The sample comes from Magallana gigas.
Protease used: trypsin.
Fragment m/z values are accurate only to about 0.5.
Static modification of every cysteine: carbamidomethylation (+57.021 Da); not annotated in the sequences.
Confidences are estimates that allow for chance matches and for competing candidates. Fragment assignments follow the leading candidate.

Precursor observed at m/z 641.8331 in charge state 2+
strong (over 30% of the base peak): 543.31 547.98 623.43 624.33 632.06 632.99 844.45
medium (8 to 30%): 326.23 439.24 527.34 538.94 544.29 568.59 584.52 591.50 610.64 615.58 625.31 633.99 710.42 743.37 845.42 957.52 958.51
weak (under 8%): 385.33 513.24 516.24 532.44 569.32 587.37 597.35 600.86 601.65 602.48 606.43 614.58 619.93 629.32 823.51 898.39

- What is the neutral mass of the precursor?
  Using (m/z − 1.00728) × 2, the mass is 1281.652 Da.

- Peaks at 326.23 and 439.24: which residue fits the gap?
  With a residue mass of 113.08, leucine or isoleucine (L/I) matches the gap of 113.01.

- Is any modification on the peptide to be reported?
  No, none.

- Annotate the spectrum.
  * 385.33 = y3 +HTK
* 516.24 = y4 +M
* 629.32 = y5 +L
* 743.37 = y6 +N
* 844.45 = y7 +T
* 957.52 = y8 +I
* 547.98 = y9++ +H
* 591.50 = y10++ +S
* 326.23 = b3 +TSH
* 439.24 = b4 +I
* 898.39 = b8
* 538.94 = y9-H2O++
* 632.99 = precursor-H2O++
* 845.42 = y7 isotope
* 958.51 = y8 isotope

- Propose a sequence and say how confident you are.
  TSHITNLMHTK
How sure: firm
Alternatives: nothing close